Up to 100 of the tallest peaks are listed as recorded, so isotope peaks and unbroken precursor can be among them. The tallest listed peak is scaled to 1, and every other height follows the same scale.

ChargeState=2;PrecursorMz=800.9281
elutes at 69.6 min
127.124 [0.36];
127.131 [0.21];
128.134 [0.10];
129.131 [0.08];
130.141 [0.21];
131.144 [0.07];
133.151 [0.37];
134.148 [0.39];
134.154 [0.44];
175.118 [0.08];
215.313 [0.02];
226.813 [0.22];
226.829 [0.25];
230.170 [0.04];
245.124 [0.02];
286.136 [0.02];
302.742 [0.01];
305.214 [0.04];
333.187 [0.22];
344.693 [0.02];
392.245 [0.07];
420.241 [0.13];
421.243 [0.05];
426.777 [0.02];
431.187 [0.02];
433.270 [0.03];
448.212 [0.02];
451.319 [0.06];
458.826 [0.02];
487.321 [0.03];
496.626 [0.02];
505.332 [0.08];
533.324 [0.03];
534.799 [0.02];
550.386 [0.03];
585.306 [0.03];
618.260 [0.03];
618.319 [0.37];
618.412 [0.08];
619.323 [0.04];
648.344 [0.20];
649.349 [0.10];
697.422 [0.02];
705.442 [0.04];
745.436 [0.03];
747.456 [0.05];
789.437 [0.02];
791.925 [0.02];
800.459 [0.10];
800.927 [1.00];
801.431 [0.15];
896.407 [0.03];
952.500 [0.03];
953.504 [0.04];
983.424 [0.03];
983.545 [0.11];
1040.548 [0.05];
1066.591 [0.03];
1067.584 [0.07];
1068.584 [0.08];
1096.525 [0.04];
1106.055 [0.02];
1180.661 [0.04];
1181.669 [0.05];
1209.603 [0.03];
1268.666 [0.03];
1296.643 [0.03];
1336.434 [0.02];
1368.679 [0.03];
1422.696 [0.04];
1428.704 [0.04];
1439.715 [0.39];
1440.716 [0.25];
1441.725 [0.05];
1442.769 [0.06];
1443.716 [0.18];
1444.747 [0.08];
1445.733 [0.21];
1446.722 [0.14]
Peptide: (tmtpro)-SLLSYDGLDASR [very strong, 99%]
Elemental formula: C63[13C]7H114N16[15N]2O24 | Calculated monoisotopic mass: 1599.8429 Da | Precursor mass error: -0.8 ppm | Explained intensity: 59% | Backbone bonds with an ion: 9 of 11 | Neutral mass: 1599.842 Da
Annotation: reporter at 127.124, reporter at 127.131, reporter at 128.134, reporter at 129.131, reporter at 130.141, reporter at 131.144, reporter at 133.151, reporter at 134.148, reporter at 134.154, y1 at 175.118, y2-NH3 at 245.124, internal DGL at 286.136, intact tag at 305.214, y3 at 333.187, b1 at 392.245, y4-NH3 at 431.187, y4 at 448.212, b2-H2O at 487.321, b2 at 505.332, y6 at 618.319, b3 at 618.412, y6 isotope at 619.323, b4 at 705.442, parent-H2O++ at 791.925, parent++ at 800.927, parent++ isotope at 801.431, y8 at 896.407, b6 at 983.545, b7 at 1040.548, y10 at 1096.525, y11 at 1209.603, b9 at 1268.666

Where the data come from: Proteins were proteolysed with trypsin. Acquired on Orbitrap Fusion Lumos.